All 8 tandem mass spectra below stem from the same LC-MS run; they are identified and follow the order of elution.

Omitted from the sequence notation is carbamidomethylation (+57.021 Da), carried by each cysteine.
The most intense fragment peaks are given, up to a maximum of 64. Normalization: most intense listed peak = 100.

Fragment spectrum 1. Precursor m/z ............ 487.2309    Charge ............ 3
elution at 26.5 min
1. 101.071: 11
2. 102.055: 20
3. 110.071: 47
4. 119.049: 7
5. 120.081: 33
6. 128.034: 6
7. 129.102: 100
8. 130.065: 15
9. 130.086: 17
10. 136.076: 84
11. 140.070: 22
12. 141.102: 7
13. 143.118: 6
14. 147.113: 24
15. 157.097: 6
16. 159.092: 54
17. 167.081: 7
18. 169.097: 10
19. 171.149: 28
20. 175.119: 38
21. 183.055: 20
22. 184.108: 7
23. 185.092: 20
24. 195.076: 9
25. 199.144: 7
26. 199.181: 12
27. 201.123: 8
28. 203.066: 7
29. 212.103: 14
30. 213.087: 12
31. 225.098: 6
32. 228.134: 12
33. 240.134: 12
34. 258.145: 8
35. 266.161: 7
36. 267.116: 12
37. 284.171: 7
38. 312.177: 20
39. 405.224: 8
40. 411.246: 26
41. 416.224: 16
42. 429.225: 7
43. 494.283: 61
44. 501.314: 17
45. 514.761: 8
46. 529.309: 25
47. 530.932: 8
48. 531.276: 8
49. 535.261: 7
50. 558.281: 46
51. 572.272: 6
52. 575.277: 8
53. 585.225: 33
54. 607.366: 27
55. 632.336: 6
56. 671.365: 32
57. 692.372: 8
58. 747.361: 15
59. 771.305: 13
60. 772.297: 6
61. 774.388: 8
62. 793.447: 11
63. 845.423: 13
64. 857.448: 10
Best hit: QTSDGNWLM(+15.99)VHR
How sure: 99%
Close rivals: none
Molecular formula: C61H94N20O20S
Source protein: Copine-3 (CPNE3, O75131)
Residues the ladder does not order: Q1-S3, G5-N6
Assignments: y4-CH4SO = 494.283, imm(W) = 159.092, imm(H) = 110.071, y4 = 558.281, y1 = 175.119, b6-H2O = 585.225, y5 = 671.365, y5-CH4SO = 607.366, y3 = 411.246, y2 = 312.177, b2-H2O = 212.103, b7-H2O = 771.305, b2-NH3 = 213.087, y6-CH4SO = 793.447, a1 = 101.071, y6 = 857.448, y8^2 = 514.761, y6^2 = 429.225, y9^2 = 572.272, b7-NH3 = 772.297

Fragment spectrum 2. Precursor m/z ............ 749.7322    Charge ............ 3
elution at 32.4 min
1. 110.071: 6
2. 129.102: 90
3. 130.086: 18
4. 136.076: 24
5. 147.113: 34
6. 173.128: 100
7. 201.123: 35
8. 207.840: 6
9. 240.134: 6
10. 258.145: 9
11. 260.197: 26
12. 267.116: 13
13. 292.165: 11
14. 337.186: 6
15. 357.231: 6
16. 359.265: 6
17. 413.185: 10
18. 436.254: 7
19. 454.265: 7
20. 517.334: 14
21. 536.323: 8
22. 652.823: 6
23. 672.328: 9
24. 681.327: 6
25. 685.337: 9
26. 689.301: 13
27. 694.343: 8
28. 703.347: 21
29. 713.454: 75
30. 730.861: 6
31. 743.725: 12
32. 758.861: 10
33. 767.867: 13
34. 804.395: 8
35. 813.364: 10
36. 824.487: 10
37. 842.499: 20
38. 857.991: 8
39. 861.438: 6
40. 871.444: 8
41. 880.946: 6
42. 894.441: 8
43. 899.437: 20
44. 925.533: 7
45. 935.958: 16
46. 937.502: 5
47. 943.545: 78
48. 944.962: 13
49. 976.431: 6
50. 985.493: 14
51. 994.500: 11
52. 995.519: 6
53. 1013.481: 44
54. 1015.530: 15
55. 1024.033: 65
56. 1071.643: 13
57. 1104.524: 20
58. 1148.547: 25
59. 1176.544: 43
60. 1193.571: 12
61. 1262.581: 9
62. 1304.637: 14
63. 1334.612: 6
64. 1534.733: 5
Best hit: SLGCDRPINYKTEPVGTVLK
How sure: 99%
Close rivals: none
Molecular formula: C98H163N27O31S
Source protein: Prostaglandin reductase 3 (PTGR3, Q8N4Q0)
Residues the ladder does not order: S1-L2, C4-D5, P7-I8, P14-V15
Assignments: a2 = 173.128, y1-H2O = 129.102, y9 = 943.545, y7 = 713.454, y18^2 = 1024.033, b9 = 1013.481, b10 = 1176.544, b2 = 201.123, y1 = 147.113, y2 = 260.197, a10 = 1148.547, imm(Y) = 136.076, b12^2 = 703.347, b8 = 899.437, y8 = 842.499, y1-NH3 = 130.086, b17-H2O^2 = 935.958, y18-NH3^2 = 1015.530, y5 = 517.334, b18-H2O^2 = 985.493, b11 = 1304.637, b13^2 = 767.867, y10 = 1071.643, b17^2 = 944.962, b6 = 689.301, parent-H2O^3 = 743.725, b18^2 = 994.500, int. YK = 292.165, y8-H2O = 824.487, b13-H2O^2 = 758.861, b3 = 258.145, b16^2 = 894.441, b12-H2O^2 = 694.343, a8 = 871.444, y15^2 = 857.991, y10^2 = 536.323, y9-H2O = 925.533, int. PVGTV = 454.265, y7^2 = 357.231, y3 = 359.265, y17^2 = 995.519, b3-H2O = 240.134, b11^2 = 652.823, b13 = 1534.733

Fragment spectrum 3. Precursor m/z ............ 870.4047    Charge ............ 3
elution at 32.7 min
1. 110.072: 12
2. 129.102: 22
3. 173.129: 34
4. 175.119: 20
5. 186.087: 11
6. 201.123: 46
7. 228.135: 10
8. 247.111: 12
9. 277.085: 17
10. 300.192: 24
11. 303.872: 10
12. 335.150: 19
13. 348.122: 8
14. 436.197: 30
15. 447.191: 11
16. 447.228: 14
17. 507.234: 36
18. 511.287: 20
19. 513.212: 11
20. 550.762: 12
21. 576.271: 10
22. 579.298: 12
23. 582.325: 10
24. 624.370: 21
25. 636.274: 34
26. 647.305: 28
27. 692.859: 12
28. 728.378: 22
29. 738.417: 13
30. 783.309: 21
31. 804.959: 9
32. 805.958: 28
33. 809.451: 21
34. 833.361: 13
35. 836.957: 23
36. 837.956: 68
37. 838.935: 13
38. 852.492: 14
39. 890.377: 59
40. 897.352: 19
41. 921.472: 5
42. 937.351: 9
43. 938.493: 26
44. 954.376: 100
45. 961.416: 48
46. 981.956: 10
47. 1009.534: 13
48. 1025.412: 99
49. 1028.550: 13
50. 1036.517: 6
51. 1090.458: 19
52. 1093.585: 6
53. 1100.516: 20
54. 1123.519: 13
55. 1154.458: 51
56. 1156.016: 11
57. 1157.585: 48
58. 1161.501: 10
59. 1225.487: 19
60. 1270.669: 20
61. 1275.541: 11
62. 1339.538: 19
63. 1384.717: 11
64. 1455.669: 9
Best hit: SLVM(+15.99)EAPKGVEINAEAGNM(+15.99)EATCR
How sure: 99%
Close rivals: none
Molecular formula: C105H177N31O40S3
Source protein: Delta-sarcoglycan (SGCD, Q92629)
Residues the ladder does not order: S1-L2, P7-V10
Assignments: y8 = 954.376, y9 = 1025.412, y8-CH4SO = 890.377, y10 = 1154.458, b11 = 1157.585, y9-CH4SO = 961.416, b2 = 201.123, y4 = 507.234, y5 = 636.274, a2 = 173.129, y3 = 436.197, b6 = 647.305, b3 = 300.192, b14^2 = 728.378, int. PKGVEI = 624.370, y6 = 783.309, b12 = 1270.669, int. PKGVE = 511.287, y1 = 175.119, y11 = 1225.487, y10-CH4SO = 1090.458, y12 = 1339.538, y7 = 897.352, y2 = 335.150, int. M(+15.99)E = 277.085, b4 = 447.228, b10 = 1028.550, y7-CH4SO = 833.361, b13^2 = 692.859, b11^2 = 579.298, int. VM(+15.99) = 247.111, y12-CH4SO = 1275.541, b13 = 1384.717, int. VM(+15.99)EA = 447.191, int. NA = 186.087, y9^2 = 513.212, y18^2 = 981.956, b5 = 576.271, y11-CH4SO = 1161.501, int. IN = 228.135, y8-NH3 = 937.351, int. M(+15.99)EA = 348.122, b11-CH4SO = 1093.585

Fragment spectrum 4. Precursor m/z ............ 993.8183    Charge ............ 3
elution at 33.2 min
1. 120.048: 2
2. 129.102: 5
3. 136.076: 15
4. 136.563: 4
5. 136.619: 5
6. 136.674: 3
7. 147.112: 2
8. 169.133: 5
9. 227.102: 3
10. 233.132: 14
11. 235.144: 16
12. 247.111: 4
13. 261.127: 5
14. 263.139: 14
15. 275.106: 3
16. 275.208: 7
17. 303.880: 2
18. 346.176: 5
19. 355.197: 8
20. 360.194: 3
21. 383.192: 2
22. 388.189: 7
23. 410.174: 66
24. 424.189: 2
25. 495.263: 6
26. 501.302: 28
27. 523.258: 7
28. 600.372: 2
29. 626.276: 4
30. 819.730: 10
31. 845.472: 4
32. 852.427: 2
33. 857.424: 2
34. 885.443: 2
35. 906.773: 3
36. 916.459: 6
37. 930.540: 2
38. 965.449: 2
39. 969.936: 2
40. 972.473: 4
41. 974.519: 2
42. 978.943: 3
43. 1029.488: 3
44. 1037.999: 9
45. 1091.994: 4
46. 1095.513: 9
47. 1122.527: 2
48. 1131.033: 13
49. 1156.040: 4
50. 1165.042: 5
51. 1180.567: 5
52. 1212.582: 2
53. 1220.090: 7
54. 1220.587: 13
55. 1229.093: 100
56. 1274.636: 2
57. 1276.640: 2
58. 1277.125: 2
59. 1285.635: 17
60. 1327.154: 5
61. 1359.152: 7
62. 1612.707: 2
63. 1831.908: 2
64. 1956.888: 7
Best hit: YVM(+15.99)LPVADQDQCIRHYEGSTVPEKK
How sure: 99%
Close rivals: none
Molecular formula: C129H203N35O42S2
Source protein: Haptoglobin (HP, P00738)
Residues the ladder does not order: Y1-V2, Q9-D10, C12-R14, H15-Y16, G18-T20, P22-E23
Assignments: y21^2 = 1229.093, b3 = 410.174, y4 = 501.302, y22^2 = 1285.635, a2 = 235.144, imm(Y) = 136.076, int. M(+15.99)L-CO = 233.132, b2 = 263.139, y19^2 = 1131.033, y21-NH3^2 = 1220.587, y17^2 = 1037.999, y18^2 = 1095.513, int. PEK = 355.197, y23^2 = 1359.152, y21-H2O^2 = 1220.090, b4 = 523.258, y2 = 275.208, a4 = 495.263, y15^2 = 916.459, int. M(+15.99)L = 261.127, y20^2 = 1180.567, y1-H2O = 129.102, y23-CH4SO^2 = 1327.154, b3-CH4SO = 346.176, int. PVADQD = 626.276, int. VM(+15.99) = 247.111, y8 = 845.472, y17-NH3^2 = 1029.488, int. VM(+15.99)L = 360.194, int. PE = 227.102, y9 = 974.519, y22-NH3^2 = 1277.125, y15 = 1831.908, y1 = 147.112, y22-H2O^2 = 1276.640, y19-NH3^2 = 1122.527, b11-CH4SO = 1212.582, y22^3 = 857.424, y5 = 600.372, int. PVAD = 383.192, y14^2 = 852.427, y11 = 1274.636

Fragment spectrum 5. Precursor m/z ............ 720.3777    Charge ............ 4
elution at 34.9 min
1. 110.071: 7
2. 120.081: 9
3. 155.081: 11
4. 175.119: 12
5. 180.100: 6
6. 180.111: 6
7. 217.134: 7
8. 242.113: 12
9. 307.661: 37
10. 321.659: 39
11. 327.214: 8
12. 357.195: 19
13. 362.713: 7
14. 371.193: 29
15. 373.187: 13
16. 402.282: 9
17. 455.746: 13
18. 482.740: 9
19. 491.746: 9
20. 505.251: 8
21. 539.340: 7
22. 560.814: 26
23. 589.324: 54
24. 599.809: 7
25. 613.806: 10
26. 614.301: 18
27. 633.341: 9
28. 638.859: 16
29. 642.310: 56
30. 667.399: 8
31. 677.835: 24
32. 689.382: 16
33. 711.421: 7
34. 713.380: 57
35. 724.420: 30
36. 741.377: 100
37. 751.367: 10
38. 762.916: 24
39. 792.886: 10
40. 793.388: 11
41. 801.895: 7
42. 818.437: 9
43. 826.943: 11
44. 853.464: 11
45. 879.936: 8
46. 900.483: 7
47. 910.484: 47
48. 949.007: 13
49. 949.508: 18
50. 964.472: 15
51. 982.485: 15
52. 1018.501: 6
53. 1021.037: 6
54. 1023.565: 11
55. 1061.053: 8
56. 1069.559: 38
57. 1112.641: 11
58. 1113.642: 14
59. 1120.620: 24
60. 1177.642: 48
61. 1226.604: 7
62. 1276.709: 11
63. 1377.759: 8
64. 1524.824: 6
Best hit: YRGQHVPGSPFQFTVGPLGEGGAHKVR
How sure: 99%
Close rivals: none
Molecular formula: C130H196N40O35
Source protein: Filamin-C (FLNC, Q14315)
Residues the ladder does not order: Y1-Q4, G8-S9, G22-A23, K25-V26
Assignments: b6 = 741.377, y21^3 = 713.380, b5 = 642.310, y12^2 = 589.324, y12 = 1177.642, y9 = 910.484, b5^2 = 321.659, y21^2 = 1069.559, y7 = 724.420, b6^2 = 371.193, y11^2 = 560.814, y15^2 = 762.916, b12^2 = 677.835, y11 = 1120.620, y18^2 isotope = 949.508, y13^2 = 638.859, y14^2 = 689.382, b9-H2O = 964.472, b9 = 982.485, y18^2 = 949.007, int. PFQ = 373.187, y9^2 = 455.746, int. PGS = 242.113, y1 = 175.119, y8 = 853.464, y16^2 = 826.943, int. PG = 155.081, y13 = 1276.709, b14-H2O^2 isotope = 793.388, y10 = 1023.565, b13^2 = 751.367, b14-H2O^2 = 792.886, b11^2 = 613.806, b9^2 = 491.746, y3 = 402.282, imm(F) = 120.081, y16-NH3^2 = 818.437, b9-H2O^2 = 482.740, y21-NH3^2 = 1061.053, b4 = 505.251, b16^2 = 879.936, y14 = 1377.759, y6 = 667.399, b14^2 = 801.895, y17^2 = 900.483, imm(H) = 110.071, y4 = 539.340, y7^2 = 362.713, b11 = 1226.604, y15 = 1524.824, y20^2 = 1021.037

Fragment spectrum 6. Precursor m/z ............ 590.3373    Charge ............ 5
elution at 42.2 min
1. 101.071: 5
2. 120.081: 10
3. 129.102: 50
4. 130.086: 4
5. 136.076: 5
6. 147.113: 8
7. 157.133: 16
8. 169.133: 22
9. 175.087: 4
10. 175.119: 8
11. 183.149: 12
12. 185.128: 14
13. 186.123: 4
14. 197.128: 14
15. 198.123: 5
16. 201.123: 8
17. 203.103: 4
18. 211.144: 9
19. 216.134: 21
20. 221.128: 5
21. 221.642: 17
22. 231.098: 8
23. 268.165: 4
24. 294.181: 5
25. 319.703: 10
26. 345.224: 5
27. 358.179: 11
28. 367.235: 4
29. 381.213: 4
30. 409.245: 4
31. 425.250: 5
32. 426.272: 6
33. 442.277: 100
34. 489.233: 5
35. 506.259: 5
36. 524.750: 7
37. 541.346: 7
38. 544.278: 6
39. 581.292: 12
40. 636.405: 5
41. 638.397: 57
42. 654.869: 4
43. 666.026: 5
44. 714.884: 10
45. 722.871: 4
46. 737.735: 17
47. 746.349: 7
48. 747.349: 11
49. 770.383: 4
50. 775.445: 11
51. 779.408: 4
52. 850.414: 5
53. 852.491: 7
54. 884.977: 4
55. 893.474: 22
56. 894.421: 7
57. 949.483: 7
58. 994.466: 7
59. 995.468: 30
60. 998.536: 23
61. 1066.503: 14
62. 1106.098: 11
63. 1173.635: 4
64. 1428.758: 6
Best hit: SKPIPIM(+15.99)PASPQKGHAVNLLDVPVPVAR
How sure: 90%
Close rivals: none
Molecular formula: C133H223N37O36S
Source protein: Dynamin-1-like protein (DNM1L, O00429)
Residues the ladder does not order: S1-K2, P3-I4, P5-I6, M7-L20, V26-A27
Assignments: y4 = 442.277, y6 = 638.397, b2 = 216.134, y4^2 = 221.642, b21^3 = 737.735, b21^2 = 1106.098, int. PIM(+15.99) = 358.179, y6^2 = 319.703, y1 = 175.119, y8 = 852.491, y5 = 541.346, b4 = 426.272, b2-H2O = 198.123, y4-NH3 = 425.250, b6 = 636.405, int. PVP = 294.181, imm(Q) = 101.071, y3 = 345.224, int. PVA = 268.165, int. VPVA = 367.235, b4-NH3 = 409.245

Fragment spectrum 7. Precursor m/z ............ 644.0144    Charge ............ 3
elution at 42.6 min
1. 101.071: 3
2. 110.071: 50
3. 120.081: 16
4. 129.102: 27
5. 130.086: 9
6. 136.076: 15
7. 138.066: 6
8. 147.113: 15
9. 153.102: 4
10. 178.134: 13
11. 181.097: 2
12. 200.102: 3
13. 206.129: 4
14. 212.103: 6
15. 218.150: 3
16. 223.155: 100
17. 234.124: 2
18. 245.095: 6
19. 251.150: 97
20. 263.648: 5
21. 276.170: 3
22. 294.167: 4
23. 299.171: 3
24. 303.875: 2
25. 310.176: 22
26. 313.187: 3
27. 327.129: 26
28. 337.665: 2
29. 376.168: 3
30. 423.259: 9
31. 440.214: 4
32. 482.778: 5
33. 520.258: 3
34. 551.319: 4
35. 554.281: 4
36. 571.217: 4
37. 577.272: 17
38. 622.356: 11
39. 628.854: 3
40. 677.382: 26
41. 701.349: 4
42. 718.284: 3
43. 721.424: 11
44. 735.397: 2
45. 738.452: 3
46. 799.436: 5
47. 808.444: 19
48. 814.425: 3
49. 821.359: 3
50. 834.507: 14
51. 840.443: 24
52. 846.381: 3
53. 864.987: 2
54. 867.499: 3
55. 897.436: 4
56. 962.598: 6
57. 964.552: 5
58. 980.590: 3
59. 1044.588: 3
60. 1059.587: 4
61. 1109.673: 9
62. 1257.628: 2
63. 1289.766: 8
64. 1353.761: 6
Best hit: HLPNDPM(+15.99)FKLVAQLYK
How sure: 99%
Close rivals: none
Molecular formula: C90H140N22O23S
Source protein: Citrate synthase, mitochondrial (CS, O75390)
Residues the ladder does not order: H1-L2, P3-D5
Assignments: a2 = 223.155, b2 = 251.150, imm(H) = 110.071, y1-H2O = 129.102, int. PND = 327.129, y11^2 = 677.382, y14^2 = 840.443, y2 = 310.176, y14-CH4SO^2 = 808.444, b5 = 577.272, imm(F) = 120.081, y1 = 147.113, imm(Y) = 136.076, y7 = 834.507, y5 = 622.356, y6 = 721.424, y1-NH3 = 130.086, y3 = 423.259, y9 = 1109.673, y11-CH4SO = 1289.766, int. PM(+15.99) = 245.095, y11 = 1353.761, int. PN = 212.103, y8 = 962.598, int. LPND = 440.214, int. PNDPM(+15.99) = 571.217, y4 = 551.319, int. PNDPM(+15.99)F = 718.284, int. VAQ = 299.171, y10^2 = 628.854, b7 = 821.359, imm(Q) = 101.071, int. FK = 276.170, int. PM(+15.99)FK = 520.258, int. AQL = 313.187, int. AQ = 200.102, b6^2 = 337.665

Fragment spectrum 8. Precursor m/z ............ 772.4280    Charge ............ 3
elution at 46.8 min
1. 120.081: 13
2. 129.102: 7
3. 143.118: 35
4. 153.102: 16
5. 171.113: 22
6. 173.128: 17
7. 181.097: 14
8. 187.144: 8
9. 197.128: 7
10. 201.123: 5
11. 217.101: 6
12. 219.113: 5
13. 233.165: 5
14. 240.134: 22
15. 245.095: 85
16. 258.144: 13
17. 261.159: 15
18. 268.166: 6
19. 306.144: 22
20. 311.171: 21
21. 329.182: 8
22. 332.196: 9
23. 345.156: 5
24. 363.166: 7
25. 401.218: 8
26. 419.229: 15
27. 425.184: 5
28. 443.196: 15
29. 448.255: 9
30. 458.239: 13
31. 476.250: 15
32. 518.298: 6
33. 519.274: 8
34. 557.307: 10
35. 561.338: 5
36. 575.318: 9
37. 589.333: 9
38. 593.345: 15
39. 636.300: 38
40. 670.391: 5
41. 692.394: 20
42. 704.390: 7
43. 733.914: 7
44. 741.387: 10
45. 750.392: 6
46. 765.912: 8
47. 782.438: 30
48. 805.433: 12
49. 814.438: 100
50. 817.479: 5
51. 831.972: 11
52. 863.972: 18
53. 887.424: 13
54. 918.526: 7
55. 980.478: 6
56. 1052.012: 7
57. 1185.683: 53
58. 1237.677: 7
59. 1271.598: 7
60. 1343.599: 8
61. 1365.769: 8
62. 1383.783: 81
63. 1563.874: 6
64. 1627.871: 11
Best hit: GISAFLVPM(+15.99)PTPGLTLGKKEDK
How sure: 99%
Close rivals: none
Molecular formula: C105H175N25O31S
Source protein: Short-chain specific acyl-CoA dehydrogenase, mitochondrial (ACADS, P16219)
Residues the ladder does not order: G1-I2, P10-T11, P12-L14, G17-K18, K19-K22
Assignments: y15^2 = 814.438, int. PM(+15.99) = 245.095, y13 = 1383.783, y11 = 1185.683, a2 = 143.118, y15-CH4SO^2 = 782.438, int. SAF = 306.144, b2 = 171.113, b3-H2O = 240.134, b4-H2O = 311.171, y13^2 = 692.394, y16^2 = 863.972, int. IS-CO = 173.128, b2-H2O = 153.102, int. PM(+15.99)PT = 443.196, y11^2 = 593.345, int. ISAF = 419.229, b5 = 476.250, int. FL = 261.159, b3 = 258.144, imm(F) = 120.081, b5-H2O = 458.239, y15-H2O^2 = 805.433, y16-CH4SO^2 = 831.972, y15 = 1627.871, a5 = 448.255, b6 = 589.333, int. AFL = 332.196, y13-H2O = 1365.769, y4 = 519.274, y14^2 = 765.912, b4 = 329.182, y1-H2O = 129.102, y8 = 918.526, y6 = 704.390, int. VP = 197.128, y14-CH4SO^2 = 733.914, int. PM(+15.99)-CO = 217.101, y15-CH4SO = 1563.874, int. PGL = 268.166, a6 = 561.338, int. FL-CO = 233.165, int. AF = 219.113, b7-H2O = 670.391, int. IS = 201.123, y7 = 817.479

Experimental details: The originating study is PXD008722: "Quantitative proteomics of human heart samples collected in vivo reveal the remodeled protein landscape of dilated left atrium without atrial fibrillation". The sample material stems from Homo sapiens. Enzymatic digestion was performed using trypsin. Spectra were acquired by HCD fragmentation; the instrument was Q Exactive.